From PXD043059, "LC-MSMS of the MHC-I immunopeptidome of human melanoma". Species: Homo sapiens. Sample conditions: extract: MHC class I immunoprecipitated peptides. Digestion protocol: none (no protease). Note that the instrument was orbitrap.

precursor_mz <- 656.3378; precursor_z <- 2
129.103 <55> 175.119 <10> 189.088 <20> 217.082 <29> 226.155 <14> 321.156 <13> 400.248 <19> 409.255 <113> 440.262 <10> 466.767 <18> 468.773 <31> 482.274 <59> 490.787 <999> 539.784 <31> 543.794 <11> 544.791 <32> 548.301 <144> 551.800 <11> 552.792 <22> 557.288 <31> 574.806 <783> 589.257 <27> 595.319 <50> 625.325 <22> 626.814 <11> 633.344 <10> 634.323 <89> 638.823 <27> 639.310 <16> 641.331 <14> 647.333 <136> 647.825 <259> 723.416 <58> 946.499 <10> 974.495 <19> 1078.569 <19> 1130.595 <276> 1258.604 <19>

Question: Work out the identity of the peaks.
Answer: 490.787 is y8++, 1130.595 is b10+, 647.825 is prec-NH3++, 548.301 is y9++, 647.333 is prec-H2O++, 482.274 is y8-NH3++, 723.416 is y6+, 595.319 is y5+, 539.784 is y9-NH3++, 557.288 is b10-NH3++, 217.082 is b2+, 589.257 is b5+, 189.088 is a2+, 1078.569 is y9-NH3+, 974.495 is b9+, 321.156 is y2-NH3+, 440.262 is y7++, 946.499 is a9+

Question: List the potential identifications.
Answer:
* SEDTRKGTVRY [high]

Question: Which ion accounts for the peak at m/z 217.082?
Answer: m/z: 217.082 | Ion: b2+ | Description: the first 2 residues (SE), charge 1+